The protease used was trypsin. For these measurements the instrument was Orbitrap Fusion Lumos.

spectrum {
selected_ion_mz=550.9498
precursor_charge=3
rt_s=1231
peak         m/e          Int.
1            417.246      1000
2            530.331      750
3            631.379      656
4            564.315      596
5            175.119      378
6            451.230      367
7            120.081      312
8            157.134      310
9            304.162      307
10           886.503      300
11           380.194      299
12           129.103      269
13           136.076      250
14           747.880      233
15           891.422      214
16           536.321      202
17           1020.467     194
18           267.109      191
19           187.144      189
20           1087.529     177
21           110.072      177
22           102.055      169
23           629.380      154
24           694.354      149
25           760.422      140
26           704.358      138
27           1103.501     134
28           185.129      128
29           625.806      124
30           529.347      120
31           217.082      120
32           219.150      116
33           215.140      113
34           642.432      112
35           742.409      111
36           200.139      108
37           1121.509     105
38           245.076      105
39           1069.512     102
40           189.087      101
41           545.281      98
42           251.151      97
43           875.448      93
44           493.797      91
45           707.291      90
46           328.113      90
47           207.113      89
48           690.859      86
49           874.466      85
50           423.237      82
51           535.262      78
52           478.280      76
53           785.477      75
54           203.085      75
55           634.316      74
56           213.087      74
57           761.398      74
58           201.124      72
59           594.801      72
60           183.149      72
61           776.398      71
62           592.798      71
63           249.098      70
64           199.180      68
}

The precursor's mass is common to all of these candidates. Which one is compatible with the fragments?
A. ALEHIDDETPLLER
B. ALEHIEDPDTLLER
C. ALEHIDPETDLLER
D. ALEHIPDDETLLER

ALEHIPDDETLLER (D). b and y ions matched: 9 for A, 11 for B, 11 for C and 15 for D.

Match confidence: 99%
Assigned peaks: immonium E = 102.06; immonium H = 110.07; a2 = 157.13; y1 = 175.12; b2 = 185.13; internal TL-CO = 187.14; internal PD = 213.09; internal TL = 215.14; internal DE-CO = 217.08; internal DE = 245.08; internal EH-H2O = 249.10; internal HI = 251.15; internal EH = 267.11; y2 = 304.16; internal PDD = 328.11; internal LEH = 380.19; y3 = 417.25; a4 = 423.24; b4 = 451.23; y4 = 530.33; y9-H2O^2 = 535.26; a5 = 536.32; b5 = 564.32; y5 = 631.38; y6-H2O = 742.41; y6 = 760.42; b7 = 776.40; y7 = 875.45; b8 = 891.42; b9 = 1020.47; y9-H2O = 1069.51; y9 = 1087.53; b10-H2O = 1103.50; b10 = 1121.51